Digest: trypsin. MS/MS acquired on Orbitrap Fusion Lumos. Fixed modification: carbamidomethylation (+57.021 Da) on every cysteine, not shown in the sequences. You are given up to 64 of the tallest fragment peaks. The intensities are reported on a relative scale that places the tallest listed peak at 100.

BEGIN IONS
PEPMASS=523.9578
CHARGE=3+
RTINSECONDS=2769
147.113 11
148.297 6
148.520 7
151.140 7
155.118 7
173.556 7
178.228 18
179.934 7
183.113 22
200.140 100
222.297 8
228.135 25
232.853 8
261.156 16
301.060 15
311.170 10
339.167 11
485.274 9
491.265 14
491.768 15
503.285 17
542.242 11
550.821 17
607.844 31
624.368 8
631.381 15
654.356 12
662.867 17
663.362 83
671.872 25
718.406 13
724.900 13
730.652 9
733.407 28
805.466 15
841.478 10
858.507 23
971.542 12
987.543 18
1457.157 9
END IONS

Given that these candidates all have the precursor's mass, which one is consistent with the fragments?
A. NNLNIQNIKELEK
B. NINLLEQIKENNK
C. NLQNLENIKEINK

C, peptide NLQNLENIKEINK. Ion types: b and y; matched: 1 for A, 4 for B and 10 for C.

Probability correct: 99%
Peaks accounted for: {"y1+": 147.113, "a2+": 200.140, "b2+": 228.135, "y2+": 261.156, "b3-NH3+": 339.167, "y4-H2O+": 485.274, "y4+": 503.285, "y9++": 550.821, "y10++": 607.844, "y5+": 631.381, "y11-H2O++": 662.867, "y11-NH3++": 663.362, "y11++": 671.872, "y7-NH3+": 841.478, "y7+": 858.507, "y8+": 987.543}